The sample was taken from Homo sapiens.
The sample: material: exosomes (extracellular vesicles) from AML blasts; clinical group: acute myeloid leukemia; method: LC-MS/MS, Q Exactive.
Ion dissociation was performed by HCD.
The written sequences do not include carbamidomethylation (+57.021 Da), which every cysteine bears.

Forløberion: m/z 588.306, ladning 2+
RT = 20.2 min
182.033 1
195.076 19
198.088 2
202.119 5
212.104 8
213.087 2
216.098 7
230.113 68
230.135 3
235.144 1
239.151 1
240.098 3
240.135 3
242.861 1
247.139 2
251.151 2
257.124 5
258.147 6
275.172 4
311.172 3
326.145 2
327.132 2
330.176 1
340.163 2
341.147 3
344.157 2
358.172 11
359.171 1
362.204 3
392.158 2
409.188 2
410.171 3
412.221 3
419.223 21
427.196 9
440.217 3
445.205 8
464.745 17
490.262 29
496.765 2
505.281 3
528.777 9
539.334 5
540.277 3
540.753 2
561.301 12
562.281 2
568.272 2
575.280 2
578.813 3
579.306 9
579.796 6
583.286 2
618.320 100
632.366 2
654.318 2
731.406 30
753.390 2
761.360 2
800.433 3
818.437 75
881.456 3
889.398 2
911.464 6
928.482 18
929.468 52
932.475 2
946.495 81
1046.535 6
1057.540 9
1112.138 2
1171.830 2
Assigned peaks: 275.172 -> y2 | 362.204 -> y3 | 419.223 -> y4 | 490.262 -> y5 | 561.301 -> y6 | 618.320 -> y7 | 731.406 -> y8 | 818.437 -> y9 | 946.495 -> y10 | 230.113 -> b2 | 358.172 -> b3 | 445.205 -> b4 | 258.147 -> y2-NH3 | 800.433 -> y9-H2O | 928.482 -> y10-H2O | 929.468 -> y10-NH3 | 464.745 -> y10-H2O++ | 528.777 -> y11-H2O++ | 212.104 -> b2-H2O | 213.087 -> b2-NH3 | 340.163 -> b3-H2O | 341.147 -> b3-NH3 | 427.196 -> b4-H2O | 540.277 -> b5-H2O | 202.119 -> a2 | 330.176 -> a3 | 579.796 -> parent-NH3++ | 198.088 -> int(QS-H2O) | 216.098 -> int(QS) | 257.124 -> int(QQ) | 326.145 -> int(QQS-H2O) | 344.157 -> int(QQS)
Possible peptides:
* TQQSIGAAGSQK (secure)
Intensity explained: 82%; Protein: CUGBP Elav-like family member 1 (CELF1, Q92879); Protein positions: 384-395; Organism: Homo sapiens; Observed mass: 1174.597 Da; Residues whose order the peaks leave open: T1-Q2, Q11-K12